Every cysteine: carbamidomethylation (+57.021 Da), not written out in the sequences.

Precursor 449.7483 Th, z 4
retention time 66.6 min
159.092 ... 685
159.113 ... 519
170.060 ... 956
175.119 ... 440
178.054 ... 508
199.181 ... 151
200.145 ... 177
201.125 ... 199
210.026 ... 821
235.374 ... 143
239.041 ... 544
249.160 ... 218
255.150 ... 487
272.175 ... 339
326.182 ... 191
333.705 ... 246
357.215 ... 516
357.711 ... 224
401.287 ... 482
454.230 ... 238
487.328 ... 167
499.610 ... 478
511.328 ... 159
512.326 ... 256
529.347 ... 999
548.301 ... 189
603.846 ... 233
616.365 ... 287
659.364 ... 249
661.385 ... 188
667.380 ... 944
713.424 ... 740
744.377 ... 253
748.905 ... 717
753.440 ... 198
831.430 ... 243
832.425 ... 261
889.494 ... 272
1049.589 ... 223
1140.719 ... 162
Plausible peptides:
* WLYQRPQASHQLLR - 0.99
PTMs: none
Molecular formula: C82H126N26O20
Calculated mass: 1794.9642 Da
Precursor error: -0.0 ppm
Matched intensity: 39%
Bonds covered: 8 of 13
Organism: Homo sapiens
Annotation:
159.092 ... 685 [immonium W]
159.113 ... 519 [none]
170.060 ... 956 [none]
175.119 ... 440 [y1]
178.054 ... 508 [none]
199.181 ... 151 [none]
200.145 ... 177 [none]
201.125 ... 199 [none]
210.026 ... 821 [none]
235.374 ... 143 [none]
239.041 ... 544 [none]
249.160 ... 218 [none]
255.150 ... 487 [none]
272.175 ... 339 [a2]
326.182 ... 191 [none]
333.705 ... 246 [y5(2+)]
357.215 ... 516 [none]
357.711 ... 224 [none]
401.287 ... 482 [y3]
454.230 ... 238 [none]
487.328 ... 167 [none]
499.610 ... 478 [y12(3+)]
511.328 ... 159 [none]
512.326 ... 256 [y4-NH3]
529.347 ... 999 [y4]
548.301 ... 189 [none]
603.846 ... 233 [none]
616.365 ... 287 [none]
659.364 ... 249 [none]
661.385 ... 188 [none]
667.380 ... 944 [y11(2+)]
713.424 ... 740 [none]
744.377 ... 253 [none]
748.905 ... 717 [y12(2+)]
753.440 ... 198 [y6]
831.430 ... 243 [none]
832.425 ... 261 [none]
889.494 ... 272 [none]
1049.589 ... 223 [y9]
1140.719 ... 162 [none]

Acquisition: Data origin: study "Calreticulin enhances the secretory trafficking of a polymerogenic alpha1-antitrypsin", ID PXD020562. The sample originates from Homo sapiens. Sample conditions: strain: Huh7.5; material: hepatoma cells; treatment: transfected with eYFP-ATZ; extract: GFP-Trap pull-down of eYFP-ATZ. Digestion enzyme: trypsin. Ion dissociation was performed by HCD.